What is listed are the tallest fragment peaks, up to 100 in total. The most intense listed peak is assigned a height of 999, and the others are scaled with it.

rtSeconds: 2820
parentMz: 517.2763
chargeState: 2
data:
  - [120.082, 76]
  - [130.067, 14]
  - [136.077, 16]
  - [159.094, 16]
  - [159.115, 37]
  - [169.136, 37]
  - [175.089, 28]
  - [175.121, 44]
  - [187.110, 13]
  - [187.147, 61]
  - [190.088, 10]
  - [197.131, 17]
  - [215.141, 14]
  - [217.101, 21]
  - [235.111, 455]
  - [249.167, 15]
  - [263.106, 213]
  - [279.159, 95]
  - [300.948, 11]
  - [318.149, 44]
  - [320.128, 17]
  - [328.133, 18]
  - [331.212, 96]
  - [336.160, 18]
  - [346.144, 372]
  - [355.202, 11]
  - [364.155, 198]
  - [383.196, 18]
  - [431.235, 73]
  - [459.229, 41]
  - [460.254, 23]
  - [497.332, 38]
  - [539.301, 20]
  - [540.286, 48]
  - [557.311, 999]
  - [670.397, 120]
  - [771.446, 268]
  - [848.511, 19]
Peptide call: DFTIPEGVR
Assignment confidence: secure
Other contenders: n/a
Modifications: none
Theoretical neutral mass: 1032.5240 Da
Error: +13.6 ppm
Intensity explained: 88%
Backbone bonds with an ion: 6 of 8
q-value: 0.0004
Source protein: Lactonase family protein (KII88_00795, A0AB35FXC4)
Location: 330-338
Species: Leuconostoc gelidum
Residues whose order the peaks leave open: D1-F2, G7-V8
Interpreted peaks: 120.082 imm F, 175.121 y1, 187.147 internal TI-CO, 197.131 internal TI-H2O, 215.141 internal TI, 235.111 a2, 263.106 b2, 279.159 y5²⁺, 331.212 y3, 336.160 a3, 346.144 b3-H2O, 364.155 b3, 383.196 internal PEGV, 459.229 b4-H2O, 460.254 y4, 539.301 y5-H2O, 540.286 y5-NH3, 557.311 y5, 670.397 y6, 771.446 y7

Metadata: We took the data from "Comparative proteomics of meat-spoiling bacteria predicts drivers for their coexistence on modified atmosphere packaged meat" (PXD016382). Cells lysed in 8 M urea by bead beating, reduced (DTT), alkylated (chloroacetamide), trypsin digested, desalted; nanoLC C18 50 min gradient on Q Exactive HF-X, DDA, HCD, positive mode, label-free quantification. The sample: material: bacterial cells; medium: meat simulation medium; time: exponential growth phase. Digestion was done with trypsin. Instrument: Q Exactive HF-X, HCD.